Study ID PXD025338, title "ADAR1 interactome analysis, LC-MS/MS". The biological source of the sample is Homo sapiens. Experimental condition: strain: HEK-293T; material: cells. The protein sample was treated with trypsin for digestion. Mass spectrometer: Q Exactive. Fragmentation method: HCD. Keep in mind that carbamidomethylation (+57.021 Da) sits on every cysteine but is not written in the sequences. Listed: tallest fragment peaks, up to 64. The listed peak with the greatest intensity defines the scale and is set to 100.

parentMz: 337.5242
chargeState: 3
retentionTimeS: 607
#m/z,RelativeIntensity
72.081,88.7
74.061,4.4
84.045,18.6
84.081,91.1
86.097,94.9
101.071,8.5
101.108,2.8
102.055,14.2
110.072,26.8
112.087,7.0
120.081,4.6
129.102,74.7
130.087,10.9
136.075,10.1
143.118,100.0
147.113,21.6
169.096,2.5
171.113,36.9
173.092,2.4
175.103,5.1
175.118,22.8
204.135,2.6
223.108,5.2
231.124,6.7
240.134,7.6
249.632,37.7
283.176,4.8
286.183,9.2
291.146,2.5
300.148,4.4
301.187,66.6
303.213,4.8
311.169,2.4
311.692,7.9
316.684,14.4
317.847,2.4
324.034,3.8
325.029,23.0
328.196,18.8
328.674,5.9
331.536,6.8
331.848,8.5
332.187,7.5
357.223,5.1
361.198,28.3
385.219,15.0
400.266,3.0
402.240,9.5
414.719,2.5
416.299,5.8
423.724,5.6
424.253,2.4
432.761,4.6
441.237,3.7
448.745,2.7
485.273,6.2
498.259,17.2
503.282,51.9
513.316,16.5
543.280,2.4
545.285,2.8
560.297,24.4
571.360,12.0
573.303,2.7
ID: RVEKHWR (fair, 80%) or another sequence or form (speculative, 20%)
Observed mass: 1009.551 Da
Peak labels:
y1: 175.118
y2: 361.198
y3: 498.259
y3^2+: 249.632
b3: 385.219
b4: 513.316
b2-NH3^2+: 120.081
b5-H2O^2+: 316.684
a3: 357.223
prec-NH3^3+: 331.848
immonium V: 72.081
immonium E-H2O: 84.045
immonium K-NH3: 84.081
immonium K: 101.108
immonium E: 102.055
immonium H: 110.072
immonium R-NH3: 112.087